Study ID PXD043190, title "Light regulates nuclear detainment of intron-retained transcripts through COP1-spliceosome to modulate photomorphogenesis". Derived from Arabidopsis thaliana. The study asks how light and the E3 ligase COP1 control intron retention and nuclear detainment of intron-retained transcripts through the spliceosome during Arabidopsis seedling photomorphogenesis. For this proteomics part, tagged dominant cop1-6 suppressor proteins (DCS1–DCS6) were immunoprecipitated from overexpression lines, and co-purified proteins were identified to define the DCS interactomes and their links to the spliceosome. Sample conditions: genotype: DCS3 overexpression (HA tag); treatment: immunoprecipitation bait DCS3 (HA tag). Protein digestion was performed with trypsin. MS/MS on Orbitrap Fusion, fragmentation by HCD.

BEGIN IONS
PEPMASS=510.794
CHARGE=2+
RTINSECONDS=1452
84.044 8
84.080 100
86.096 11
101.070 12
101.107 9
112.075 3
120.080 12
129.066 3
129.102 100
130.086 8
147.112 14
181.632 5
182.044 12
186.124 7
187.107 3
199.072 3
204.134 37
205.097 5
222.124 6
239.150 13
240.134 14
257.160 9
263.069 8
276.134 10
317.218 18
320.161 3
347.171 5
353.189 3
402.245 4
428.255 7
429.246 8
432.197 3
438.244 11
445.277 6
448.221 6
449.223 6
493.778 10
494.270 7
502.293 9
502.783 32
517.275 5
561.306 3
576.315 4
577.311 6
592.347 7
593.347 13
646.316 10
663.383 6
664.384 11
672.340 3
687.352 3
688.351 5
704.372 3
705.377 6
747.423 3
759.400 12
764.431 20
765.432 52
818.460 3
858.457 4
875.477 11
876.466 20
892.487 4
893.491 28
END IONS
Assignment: KQTAFQLGK
Est. probability: 99%
PTMs: none
Chemical formula: C46H77N13O13
Calculated mass: 1019.5764 Da
Explained intensity: 57%
Cleavages seen: 8 of 8
Observed mass: 1019.573 Da
Specificity: one end was not made by the enzyme
Residues whose order the peaks leave open: none
Fragment matches: y1-H2O 129.102; Imm-K-NH3 84.080; y2 204.134; y7 764.431; y3 317.218; b2-NH3 240.134; y1 147.112; b2-H2O 239.150; Imm-Q 101.070; Imm-F 120.080; Imm-L/I 86.096; b2 257.160; a1 101.107; y1-NH3 130.086; Imm-Q-NH3 84.044; b4 429.246; y2-H2O 186.124; y5 592.347; y6 663.383; int(QTAF) 448.221; y4 445.277; int(AFQ) 347.171; y8 892.487; b5 576.315; b6 704.372; b6-NH3 687.352; int(TAF) 320.161; y2-NH3 187.107